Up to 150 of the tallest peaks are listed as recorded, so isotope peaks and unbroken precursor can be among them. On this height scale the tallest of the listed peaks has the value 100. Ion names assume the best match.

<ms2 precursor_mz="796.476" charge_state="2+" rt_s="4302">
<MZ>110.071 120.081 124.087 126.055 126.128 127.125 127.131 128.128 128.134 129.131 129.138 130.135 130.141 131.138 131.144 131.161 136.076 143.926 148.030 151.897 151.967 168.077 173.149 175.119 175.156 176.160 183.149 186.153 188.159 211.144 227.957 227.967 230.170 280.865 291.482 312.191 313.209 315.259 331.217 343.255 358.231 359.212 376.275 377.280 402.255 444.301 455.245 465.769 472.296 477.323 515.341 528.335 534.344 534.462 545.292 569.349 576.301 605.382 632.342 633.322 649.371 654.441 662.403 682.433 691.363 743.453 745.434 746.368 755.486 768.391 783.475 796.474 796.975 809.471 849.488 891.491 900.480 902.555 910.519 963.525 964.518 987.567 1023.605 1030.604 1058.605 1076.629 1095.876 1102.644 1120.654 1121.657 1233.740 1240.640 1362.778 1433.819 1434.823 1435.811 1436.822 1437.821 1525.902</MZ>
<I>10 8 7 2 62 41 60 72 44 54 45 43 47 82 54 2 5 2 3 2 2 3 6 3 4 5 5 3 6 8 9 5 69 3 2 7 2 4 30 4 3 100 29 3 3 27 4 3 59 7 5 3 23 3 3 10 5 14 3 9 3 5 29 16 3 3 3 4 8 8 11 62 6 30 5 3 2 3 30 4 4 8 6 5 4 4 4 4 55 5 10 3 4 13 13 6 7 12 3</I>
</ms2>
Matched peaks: 376.28 [y1]; 477.32 [y2]; 534.34 [y3]; 605.38 [y4]; 662.40 [y5]; 809.47 [y6]; 910.52 [y7]; 1023.61 [y8]; 1120.65 [y9]; 1233.74 [y10]; 359.21 [b1]; 472.30 [b2]; 569.35 [b3]; 682.43 [b4]; 783.48 [b5]; 987.57 [b7]; 1058.61 [b8]; 1102.64 [y9-H2O]; 331.22 [a1]; 444.30 [a2]; 654.44 [a4]; 755.49 [a5]; 796.47 [precursor++]; 183.15 [int. LP-CO]; 211.14 [int. LP]; 312.19 [int. PLT]; 120.08 [immonium F]; 230.17 [cleaved tag]; 126.13 [reporter ion]; 127.13 [reporter ion]; 127.13 [reporter ion]; 128.13 [reporter ion]; 128.13 [reporter ion]; 129.13 [reporter ion]; 129.14 [reporter ion]; 130.14 [reporter ion]; 130.14 [reporter ion]; 131.14 [reporter ion]; 131.14 [reporter ion]; 377.28 [y1 isotope]; 796.98 [precursor++ isotope]; 1121.66 [y9 isotope]
Possible peptides:
1) [+229.1629]-ELPLTFGAGTK[+229.1629] (70%)
2) [+229.1629]-EIPLTFGAGTK[+229.1629] (30%)

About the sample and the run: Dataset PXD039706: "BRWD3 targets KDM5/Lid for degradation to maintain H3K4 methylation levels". Organism of origin: Drosophila melanogaster. Sample details: material: embryos; time: 18-24 h after egg laying; extract: anti-HA immunoprecipitation; mixed conditions: BRWD3-HA IP and Oregon-R control IP, 3 replicates each. Enzyme: trypsin. Instrument used: Orbitrap Fusion. Fragmentation used: HCD.